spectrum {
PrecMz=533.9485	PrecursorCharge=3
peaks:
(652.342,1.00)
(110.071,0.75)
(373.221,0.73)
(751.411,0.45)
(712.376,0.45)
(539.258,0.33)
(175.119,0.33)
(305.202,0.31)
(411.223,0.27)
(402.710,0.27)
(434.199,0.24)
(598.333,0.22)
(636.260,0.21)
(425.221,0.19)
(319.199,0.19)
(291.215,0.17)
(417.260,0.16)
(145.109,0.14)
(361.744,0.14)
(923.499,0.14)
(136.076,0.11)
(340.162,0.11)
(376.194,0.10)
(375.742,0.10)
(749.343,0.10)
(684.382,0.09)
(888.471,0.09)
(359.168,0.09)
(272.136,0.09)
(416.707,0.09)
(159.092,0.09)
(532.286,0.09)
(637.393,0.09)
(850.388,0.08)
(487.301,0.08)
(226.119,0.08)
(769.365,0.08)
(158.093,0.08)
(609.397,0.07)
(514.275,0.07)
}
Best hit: [+144.1021]-LDPQNHVLYSNR
Estimated confidence: firm, 99%
Not ruled out: none
PTMs: an iTRAQ 4-plex tag on the N-terminus | Theoretical neutral mass: 1598.8287 Da | Bonds covered: 8 of 11 | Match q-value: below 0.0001 | Protein's organism: Mus musculus
Marked peaks:
m/z 110.07: imm. H
m/z 136.08: imm. Y
m/z 145.11: whole tag
m/z 158.09: y1-NH3
m/z 175.12: y1
m/z 226.12: int PQ
m/z 272.14: y2-NH3
m/z 340.16: int PQN
m/z 359.17: y3-NH3
m/z 373.22: b2
m/z 376.19: y3
m/z 416.71: b6-NH3++
m/z 425.22: b6++
m/z 539.26: y4
m/z 598.33: b4
m/z 652.34: y5
m/z 684.38: a5
m/z 712.38: b5
m/z 751.41: y6
m/z 888.47: y7

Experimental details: In terms of species, the sample is from Mus musculus. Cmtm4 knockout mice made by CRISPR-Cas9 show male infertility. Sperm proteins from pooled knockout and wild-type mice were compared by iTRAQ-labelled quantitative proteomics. Conditions of this sample: material: sperm; itraq mix: Cmtm4 knockout and wild type. The proteins had been digested by trypsin. Data acquired on Q Exactive.